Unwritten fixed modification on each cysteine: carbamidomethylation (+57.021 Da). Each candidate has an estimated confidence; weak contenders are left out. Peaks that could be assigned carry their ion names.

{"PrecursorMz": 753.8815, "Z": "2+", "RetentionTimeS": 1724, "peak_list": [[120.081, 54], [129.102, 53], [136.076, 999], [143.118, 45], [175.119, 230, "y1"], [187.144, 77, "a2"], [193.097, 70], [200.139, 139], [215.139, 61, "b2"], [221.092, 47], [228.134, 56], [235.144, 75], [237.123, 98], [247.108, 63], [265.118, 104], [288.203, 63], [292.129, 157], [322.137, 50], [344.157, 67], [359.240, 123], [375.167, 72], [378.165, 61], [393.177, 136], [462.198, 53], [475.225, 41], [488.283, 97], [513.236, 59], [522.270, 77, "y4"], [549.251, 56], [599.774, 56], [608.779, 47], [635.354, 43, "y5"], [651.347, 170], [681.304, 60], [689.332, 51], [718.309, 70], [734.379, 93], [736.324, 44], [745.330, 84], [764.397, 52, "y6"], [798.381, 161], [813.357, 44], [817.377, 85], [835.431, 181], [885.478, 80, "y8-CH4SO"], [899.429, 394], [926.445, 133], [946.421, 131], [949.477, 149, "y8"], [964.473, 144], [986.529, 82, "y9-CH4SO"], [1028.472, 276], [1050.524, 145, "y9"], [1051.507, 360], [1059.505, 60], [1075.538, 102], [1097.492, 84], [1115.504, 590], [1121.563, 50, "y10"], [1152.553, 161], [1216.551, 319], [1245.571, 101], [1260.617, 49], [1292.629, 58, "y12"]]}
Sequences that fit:
  ITGNATGQELSLM[+15.9949]R [highly likely]
Calculated mass: 1505.7508 Da; Error: -1.6 ppm; Bond coverage: 8 of 13; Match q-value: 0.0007; Precursor neutral mass: 1505.748 Da; Residues whose order the peaks leave open: I1-T2, G3-N4, G7-Q8, S11-M13

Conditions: The protease used was trypsin. Measured on Orbitrap Exploris 480 (HCD).